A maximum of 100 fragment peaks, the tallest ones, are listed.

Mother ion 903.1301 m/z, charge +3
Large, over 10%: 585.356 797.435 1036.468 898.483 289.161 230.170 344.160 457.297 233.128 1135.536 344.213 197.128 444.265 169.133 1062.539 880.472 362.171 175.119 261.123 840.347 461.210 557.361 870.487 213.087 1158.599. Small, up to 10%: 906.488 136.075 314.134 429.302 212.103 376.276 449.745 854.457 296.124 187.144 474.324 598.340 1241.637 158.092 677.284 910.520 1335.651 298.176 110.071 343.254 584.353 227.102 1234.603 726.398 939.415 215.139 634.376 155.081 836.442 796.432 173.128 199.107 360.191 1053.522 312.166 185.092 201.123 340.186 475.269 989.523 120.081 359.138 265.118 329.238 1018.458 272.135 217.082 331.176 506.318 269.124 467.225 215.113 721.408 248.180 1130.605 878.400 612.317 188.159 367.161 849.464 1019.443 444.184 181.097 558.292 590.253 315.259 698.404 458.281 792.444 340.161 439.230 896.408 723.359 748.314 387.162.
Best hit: [+229.1629]-NLQPDTPYTITVVPVYSEGDGGR (very high, 99%)
Molecular formula: C117[13C]4H188N29[15N]O40
Calculated monoisotopic mass: 2706.3704 Da
Mass error: -0.7 ppm
Cleavages seen: 17 of 22
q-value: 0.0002
Stretches of unproven order: P4-D5, P7-Y8, T9-I10, G19-D20
Interpreted peaks: 136.075 imm Y, 158.092 y(1)-NH3, 169.133 internal VP-CO, 173.128 internal TV-CO, 175.119 y(1), 181.097 internal TP-H2O, 185.092 internal PD-CO, 187.144 internal TI-CO, 197.128 internal VP, 199.107 internal TP, 201.123 internal TV, 213.087 internal PD, 215.113 y(2)-NH3, 215.139 internal TI, 217.082 internal DT, 230.170 tag ion, 233.128 internal PY-CO, 261.123 internal PY, 265.118 internal YT, 272.135 y(3)-NH3, 289.161 y(3), 296.124 internal PDT-H2O, 314.134 internal PDT, 344.160 internal TPY-H2O, 344.213 b(1), 360.191 internal PVY, 362.171 internal TPY, 387.162 y(4)-NH3, 429.302 a(2), 444.184 y(5)-NH3, 457.297 b(2), 461.210 y(5), 557.361 a(3), 585.356 b(3), 590.253 y(6), 677.284 y(7), 797.435 b(5), 840.347 y(8), 870.487 a(6), 880.472 b(6)-H2O, 898.483 b(6), 939.415 y(9), 1018.458 y(10)-H2O, 1019.443 y(10)-NH3, 1036.468 y(10), 1130.605 a(8), 1135.536 y(11), 1158.599 b(8), 1234.603 y(12), 1241.637 b(9)-H2O, 1335.651 y(13)
Likely co-fragmented peptide: [+229.1629]-LYQSAGGM[+15.9949]PGGM[+15.9949]PGGFPGGGAPPSGGASSGPTIEEVD [z=4] - 506.318 b(2), 634.376 b(3), 721.408 b(4), 792.444 b(5), 849.464 b(6), 906.488 b(7), 1053.522 b(8)

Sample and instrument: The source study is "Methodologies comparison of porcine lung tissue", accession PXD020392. The biological source of the sample is Sus scrofa domesticus. The enzyme used for digestion was trypsin. Instrument and fragmentation method: Orbitrap Fusion Lumos, HCD.